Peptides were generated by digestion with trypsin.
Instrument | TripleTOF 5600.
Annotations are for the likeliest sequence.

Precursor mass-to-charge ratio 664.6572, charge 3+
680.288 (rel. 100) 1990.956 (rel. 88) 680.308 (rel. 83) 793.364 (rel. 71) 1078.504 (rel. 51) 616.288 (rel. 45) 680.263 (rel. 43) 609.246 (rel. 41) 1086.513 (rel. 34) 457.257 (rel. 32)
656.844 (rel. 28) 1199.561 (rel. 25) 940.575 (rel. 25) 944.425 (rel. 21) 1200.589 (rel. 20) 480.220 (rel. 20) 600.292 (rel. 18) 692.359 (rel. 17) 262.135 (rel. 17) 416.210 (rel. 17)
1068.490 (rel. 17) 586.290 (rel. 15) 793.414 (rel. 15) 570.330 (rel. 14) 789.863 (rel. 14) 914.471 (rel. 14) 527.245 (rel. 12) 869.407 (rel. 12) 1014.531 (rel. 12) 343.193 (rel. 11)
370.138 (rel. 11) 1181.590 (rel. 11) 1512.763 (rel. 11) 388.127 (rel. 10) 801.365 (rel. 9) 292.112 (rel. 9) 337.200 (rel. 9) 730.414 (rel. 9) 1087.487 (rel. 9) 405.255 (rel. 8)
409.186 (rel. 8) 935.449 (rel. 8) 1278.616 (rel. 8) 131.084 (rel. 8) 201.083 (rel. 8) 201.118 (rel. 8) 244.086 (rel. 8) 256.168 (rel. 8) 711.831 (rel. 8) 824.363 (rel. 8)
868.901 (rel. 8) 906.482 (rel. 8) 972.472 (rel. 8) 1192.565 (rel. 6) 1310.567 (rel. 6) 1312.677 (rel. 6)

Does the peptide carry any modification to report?
Yes, the peptide bears oxidation on M18.

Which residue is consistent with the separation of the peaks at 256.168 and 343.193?
Subtraction gives 87.025, which matches the residue mass of serine (S) (87.032).

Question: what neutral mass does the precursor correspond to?
(m/z − 1.00728) × 3 = 1990.950 Da.

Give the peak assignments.
262.14 y2 +DK, 480.22 y4 +AM(+15.99), 609.25 y5 +E, 680.29 y6 +A, 793.36 y7 +I, 1078.50 y10 +GDL, 1278.62 y12 +SI, 789.86 y15^2 +GDQ, 868.90 y17^2 +SA, 256.17 b3 +AAI, 343.19 b4 +S, 586.29 b7 +AGD, 801.37 b9 +QS, 914.47 b10 +I, 1086.51 b12 +GD, 1312.68 b14 +LI, 1512.76 b16 +AE, 416.21 y4-CH4SO, 616.29 y6-CH4SO, 1068.49 b12-H2O, 1181.59 b13-H2O, 869.41 y17^2+i

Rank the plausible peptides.
1. AAISAGDQSIGDLIAEAM(+15.99)DK [99%]

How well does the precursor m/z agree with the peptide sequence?
The calculated m/z is 664.6579, so the error is -1.0 ppm.

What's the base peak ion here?
The peak at m/z 680.288 comes from y6, that is, the last 6 residues (AEAMDK), charge 1+.

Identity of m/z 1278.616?
Peak at m/z 1278.616, assigned y12: the last 12 residues (SIGDLIAEAMDK), charge 1+.